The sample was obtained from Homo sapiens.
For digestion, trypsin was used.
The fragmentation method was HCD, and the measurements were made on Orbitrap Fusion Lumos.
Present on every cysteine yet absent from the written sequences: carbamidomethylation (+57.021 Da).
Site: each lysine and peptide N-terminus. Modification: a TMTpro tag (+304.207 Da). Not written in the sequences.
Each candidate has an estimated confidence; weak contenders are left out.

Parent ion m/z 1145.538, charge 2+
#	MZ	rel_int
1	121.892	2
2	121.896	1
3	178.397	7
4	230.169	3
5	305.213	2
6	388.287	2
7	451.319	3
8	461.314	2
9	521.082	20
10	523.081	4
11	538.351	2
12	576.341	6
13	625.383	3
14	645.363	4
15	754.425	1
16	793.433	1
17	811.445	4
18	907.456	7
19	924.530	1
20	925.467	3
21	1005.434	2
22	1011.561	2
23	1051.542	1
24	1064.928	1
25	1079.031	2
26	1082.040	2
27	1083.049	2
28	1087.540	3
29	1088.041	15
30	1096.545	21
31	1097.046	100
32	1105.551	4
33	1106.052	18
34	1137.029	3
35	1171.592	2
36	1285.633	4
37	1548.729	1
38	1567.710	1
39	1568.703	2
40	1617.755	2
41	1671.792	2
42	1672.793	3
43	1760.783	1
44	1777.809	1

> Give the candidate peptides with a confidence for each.
1. RDS[Phospho]FDNCSLGESSK (very high, 99%)

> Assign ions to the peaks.
tag ion at 305.21, y1 at 451.32, b1 at 461.31, y2 at 538.35, b2 at 576.34, y3 at 625.38, b3-H3PO4 at 645.36, y4 at 754.43, y5-H2O at 793.43, y5 at 811.45, b5-H3PO4 at 907.46, y6 at 924.53, b5 at 1005.43, y7 at 1011.56, prec-H3PO4^2 at 1096.55, prec-NH3^2 at 1137.03, y8 at 1171.59, y9 at 1285.63, b11-H3PO4 at 1567.71, b11-H3PO4+i at 1568.70

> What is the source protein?
Telomere-associated protein RIF1 (RIF1, Q5UIP0), residues 1686 to 1699.